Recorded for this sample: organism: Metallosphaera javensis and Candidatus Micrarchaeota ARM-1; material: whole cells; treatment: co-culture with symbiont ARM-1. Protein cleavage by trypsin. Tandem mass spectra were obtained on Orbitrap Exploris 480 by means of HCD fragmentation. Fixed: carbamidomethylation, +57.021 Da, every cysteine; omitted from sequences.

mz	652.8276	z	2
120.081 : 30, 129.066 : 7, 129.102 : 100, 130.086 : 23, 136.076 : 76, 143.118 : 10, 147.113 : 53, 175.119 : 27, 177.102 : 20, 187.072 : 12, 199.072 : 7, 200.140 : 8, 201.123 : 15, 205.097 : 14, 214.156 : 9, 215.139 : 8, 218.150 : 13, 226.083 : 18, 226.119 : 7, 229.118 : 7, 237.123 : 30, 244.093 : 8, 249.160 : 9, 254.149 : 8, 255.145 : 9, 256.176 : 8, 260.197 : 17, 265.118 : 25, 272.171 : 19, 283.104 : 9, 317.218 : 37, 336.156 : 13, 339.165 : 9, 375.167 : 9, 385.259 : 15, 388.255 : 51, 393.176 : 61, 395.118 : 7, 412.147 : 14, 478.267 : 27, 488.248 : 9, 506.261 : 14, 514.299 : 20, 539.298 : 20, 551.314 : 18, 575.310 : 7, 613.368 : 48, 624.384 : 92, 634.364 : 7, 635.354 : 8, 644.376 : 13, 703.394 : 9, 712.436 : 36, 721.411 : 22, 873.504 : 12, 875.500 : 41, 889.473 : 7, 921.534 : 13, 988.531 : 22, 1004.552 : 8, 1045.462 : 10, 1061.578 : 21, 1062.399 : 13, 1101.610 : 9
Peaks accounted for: 175.119 y1 +R, 272.171 y2 +P, 385.259 y3 +I, 514.299 y4 +E, 613.368 y5 +V, 712.436 y6 +V, 875.500 y7 +Y, 1004.552 y8 +E, 244.093 b2 +EN, 255.145 y2-17, 226.083 b2-18, 283.104 b3-18, 412.147 b4-18, 136.076 imm Y
Call: ENGEYVVEIPR [99%]
Mods: none
Chemical formula: C57H89N15O20
Calculated monoisotopic mass: 1303.6408 Da
Mass error: -0.1 ppm
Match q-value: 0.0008